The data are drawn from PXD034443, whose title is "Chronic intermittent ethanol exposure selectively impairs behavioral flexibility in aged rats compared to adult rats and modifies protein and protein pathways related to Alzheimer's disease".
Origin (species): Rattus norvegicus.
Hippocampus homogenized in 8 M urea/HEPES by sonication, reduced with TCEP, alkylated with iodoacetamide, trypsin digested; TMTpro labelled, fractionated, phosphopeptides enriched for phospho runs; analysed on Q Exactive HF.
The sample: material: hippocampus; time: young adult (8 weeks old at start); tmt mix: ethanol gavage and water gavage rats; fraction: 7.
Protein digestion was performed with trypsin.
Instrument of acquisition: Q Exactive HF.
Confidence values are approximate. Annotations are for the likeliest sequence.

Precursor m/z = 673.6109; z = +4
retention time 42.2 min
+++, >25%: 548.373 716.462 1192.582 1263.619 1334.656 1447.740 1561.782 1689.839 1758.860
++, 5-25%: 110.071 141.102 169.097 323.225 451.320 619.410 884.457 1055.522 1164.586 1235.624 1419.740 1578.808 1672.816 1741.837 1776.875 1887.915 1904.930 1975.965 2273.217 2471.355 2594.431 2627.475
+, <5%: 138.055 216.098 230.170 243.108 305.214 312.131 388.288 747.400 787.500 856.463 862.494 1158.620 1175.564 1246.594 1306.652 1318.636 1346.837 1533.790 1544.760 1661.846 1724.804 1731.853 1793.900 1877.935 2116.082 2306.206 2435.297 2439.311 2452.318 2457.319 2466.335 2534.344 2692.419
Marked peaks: none made
Matches: unassigned
Precursor neutral mass: 2690.414 Da